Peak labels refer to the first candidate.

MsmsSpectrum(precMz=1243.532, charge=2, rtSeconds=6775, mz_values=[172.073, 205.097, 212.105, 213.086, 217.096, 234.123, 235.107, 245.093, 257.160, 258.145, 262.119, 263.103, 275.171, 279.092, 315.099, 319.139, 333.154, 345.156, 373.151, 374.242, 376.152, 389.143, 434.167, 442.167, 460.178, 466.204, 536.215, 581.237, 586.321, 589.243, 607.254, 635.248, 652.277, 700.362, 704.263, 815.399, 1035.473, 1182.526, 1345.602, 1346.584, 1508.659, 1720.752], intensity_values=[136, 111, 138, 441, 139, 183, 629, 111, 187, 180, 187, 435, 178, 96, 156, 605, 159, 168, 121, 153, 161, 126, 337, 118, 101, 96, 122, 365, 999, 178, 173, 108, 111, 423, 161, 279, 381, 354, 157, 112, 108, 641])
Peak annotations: GN internal at 172.07, FG internal at 205.10, NP internal at 212.11, PD internal at 213.09, NF-CO internal at 234.12, a2+ at 235.11, b2-H2O+ at 245.09, y2-H2O+ at 257.16, y2-NH3+ at 258.15, NF internal at 262.12, b2+ at 263.10, y2+ at 275.17, FGN internal at 319.14, NFA internal at 333.15, y3+ at 374.24, PDY internal at 376.15, b4+ at 434.17, b5+ at 581.24, y5+ at 586.32, b6-NH3+ at 635.25, b6+ at 652.28, y6+ at 700.36, y7+ at 815.40, y9+ at 1035.47, y10+ at 1182.53, y11+ at 1345.60, y12+ at 1508.66, y14+ at 1720.75
Ranking:
1) DFGNFANPDYYFGYDNPDVQK (near certain, 99%)
Mods: none; Explained intensity: 82%; Bonds covered: 14 of 20; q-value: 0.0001; Measured neutral mass: 2485.049 Da; Residues the ladder does not order: D1-F2, G3-N4, P8-D9, G13-Y14, P17-D18, Q20-K21

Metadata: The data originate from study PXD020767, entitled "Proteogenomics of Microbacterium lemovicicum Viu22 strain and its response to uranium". Sample: Microbacterium sp. LEw-1055. The sample: strain: Viu22. The proteins underwent trypsin digestion. Measurements were performed with Q Exactive HF as the instrument.